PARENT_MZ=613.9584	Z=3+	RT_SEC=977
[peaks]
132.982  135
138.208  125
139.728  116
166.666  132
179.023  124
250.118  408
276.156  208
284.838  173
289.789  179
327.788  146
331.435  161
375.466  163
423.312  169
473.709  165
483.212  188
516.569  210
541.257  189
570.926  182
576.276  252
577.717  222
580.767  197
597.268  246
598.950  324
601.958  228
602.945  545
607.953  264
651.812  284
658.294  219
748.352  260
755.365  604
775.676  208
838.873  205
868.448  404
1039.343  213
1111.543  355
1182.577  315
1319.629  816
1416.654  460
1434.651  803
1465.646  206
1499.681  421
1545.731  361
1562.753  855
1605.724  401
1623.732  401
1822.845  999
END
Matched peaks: 250.118 (a2); 276.156 (y2); 607.953 (p-H2O 3+); 651.812 (y11-NH3 2+); 658.294 (b5); 755.365 (y6); 838.873 (b14-NH3 2+); 868.448 (y7); 1111.543 (y9); 1182.577 (y10); 1319.629 (y11); 1416.654 (y12-H2O); 1434.651 (y12); 1465.646 (b12); 1545.731 (y13-NH3); 1562.753 (y13)
Potential peptides:
* NYKDHANELNHEVEK [almost certain]
Calculated monoisotopic mass: 1838.8547 Da | Error: -0.7 ppm | Share of listed intensity explained: 48% | Protein: Uncharacterized protein SAV0968 (SAV0968, Q99VC2) | Location: 101-115 | Observed mass: 1838.853 Da

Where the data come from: The sample material stems from Staphylococcus aureus. Proteins were cut into peptides with trypsin. For these measurements the instrument was Q Exactive.